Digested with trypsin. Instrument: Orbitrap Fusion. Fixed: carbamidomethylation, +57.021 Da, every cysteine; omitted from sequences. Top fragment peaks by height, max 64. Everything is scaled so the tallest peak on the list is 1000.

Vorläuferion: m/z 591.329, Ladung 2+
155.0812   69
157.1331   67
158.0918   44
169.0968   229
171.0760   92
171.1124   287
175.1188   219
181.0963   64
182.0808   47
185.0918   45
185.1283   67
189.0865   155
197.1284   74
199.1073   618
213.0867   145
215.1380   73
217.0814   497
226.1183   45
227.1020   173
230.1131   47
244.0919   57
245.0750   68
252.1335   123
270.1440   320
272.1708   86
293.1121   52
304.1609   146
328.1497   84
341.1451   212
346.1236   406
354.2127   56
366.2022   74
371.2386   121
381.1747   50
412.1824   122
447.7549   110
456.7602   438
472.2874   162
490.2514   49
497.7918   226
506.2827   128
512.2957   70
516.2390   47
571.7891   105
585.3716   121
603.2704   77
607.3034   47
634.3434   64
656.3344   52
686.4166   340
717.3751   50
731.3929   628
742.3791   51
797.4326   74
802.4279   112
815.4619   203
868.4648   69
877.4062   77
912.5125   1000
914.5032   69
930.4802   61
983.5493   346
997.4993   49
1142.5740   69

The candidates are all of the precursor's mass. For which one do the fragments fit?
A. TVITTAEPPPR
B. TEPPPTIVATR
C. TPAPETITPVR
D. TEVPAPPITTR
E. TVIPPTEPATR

Option C.

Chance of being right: 99%
What each peak is:
ion	m/z
y8	912.5125
b2	199.1073
y8^2	456.7602
y9	983.5493
y6	686.4166
b3	270.1440
a2	171.1124
internal PA	169.0968
y1	175.1188
y7	815.4619
internal PE	227.1020
y4	472.2874
b3-H2O	252.1335
y3	371.2386
y5	585.3716
y8-H2O^2	447.7549
internal PET	328.1497
internal PV	197.1284
internal TI	215.1380
b2-H2O	181.0963
y3-NH3	354.2127
y1-NH3	158.0918
Likely interfering peptide: TDEIPAPDQAPGAPHPR (3+, m/z 590.29): b2 217.0814, y2 272.1708, b3 346.1236, y4 506.2827, y6 634.3434, y7 731.3929, y8 802.4279, y11 1142.5740